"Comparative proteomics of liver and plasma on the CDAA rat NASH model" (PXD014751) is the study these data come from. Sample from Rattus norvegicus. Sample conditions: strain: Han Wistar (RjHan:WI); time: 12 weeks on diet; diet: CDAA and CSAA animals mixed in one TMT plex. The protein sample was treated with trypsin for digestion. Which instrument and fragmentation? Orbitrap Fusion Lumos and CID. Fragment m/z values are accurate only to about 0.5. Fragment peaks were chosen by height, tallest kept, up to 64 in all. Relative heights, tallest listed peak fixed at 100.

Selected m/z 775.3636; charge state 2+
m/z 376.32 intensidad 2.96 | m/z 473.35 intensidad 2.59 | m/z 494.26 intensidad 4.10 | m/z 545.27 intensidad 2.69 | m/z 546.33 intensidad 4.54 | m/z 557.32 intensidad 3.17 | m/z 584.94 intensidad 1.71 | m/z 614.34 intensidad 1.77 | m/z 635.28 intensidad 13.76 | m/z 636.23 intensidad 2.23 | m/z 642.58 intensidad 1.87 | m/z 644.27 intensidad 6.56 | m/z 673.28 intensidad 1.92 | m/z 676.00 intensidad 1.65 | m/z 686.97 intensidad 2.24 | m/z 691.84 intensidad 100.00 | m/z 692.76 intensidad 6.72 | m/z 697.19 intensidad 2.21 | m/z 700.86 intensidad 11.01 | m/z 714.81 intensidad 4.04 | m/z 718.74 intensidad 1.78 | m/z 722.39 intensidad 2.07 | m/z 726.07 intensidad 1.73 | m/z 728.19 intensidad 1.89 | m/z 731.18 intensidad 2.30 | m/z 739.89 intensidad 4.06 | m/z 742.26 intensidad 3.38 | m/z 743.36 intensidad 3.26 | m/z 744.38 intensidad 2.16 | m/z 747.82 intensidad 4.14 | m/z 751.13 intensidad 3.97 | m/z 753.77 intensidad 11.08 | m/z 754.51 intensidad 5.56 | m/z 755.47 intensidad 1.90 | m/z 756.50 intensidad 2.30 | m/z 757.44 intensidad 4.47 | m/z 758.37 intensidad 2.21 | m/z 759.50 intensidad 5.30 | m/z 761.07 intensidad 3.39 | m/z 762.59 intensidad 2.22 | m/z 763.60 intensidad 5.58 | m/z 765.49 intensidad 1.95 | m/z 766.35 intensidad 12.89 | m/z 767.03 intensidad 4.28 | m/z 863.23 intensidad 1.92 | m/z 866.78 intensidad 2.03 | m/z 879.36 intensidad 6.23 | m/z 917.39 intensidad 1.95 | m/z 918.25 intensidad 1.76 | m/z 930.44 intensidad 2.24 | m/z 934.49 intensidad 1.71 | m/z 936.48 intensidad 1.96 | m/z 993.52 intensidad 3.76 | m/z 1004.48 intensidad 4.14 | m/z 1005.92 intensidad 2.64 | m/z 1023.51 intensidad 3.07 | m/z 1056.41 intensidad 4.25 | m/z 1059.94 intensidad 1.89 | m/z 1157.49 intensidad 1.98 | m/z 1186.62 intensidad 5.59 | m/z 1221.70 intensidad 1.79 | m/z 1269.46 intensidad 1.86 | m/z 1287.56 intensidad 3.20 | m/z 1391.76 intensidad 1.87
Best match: (tmt)-YTPC(cam)GAGSYTIM
ID confidence: probable
Formula: C65[13C]4H105N14[15N]O21S2
Calculated monoisotopic mass: 1548.7155 Da
Share of listed intensity explained: 13%
Bonds covered: 6 of 11
Species: Rattus norvegicus
Measured neutral mass: 1548.713 Da
Residues whose order the peaks leave open: Y1-T2, P3-G5, G7-S8, I11-M12
Annotated peaks: 742.26 (y7) | 1056.41 (y10) | 494.26 (b2) | 879.36 (b6) | 1023.51 (b8) | 1186.62 (b9) | 1287.56 (b10) | 766.35 (precursor-H2O++)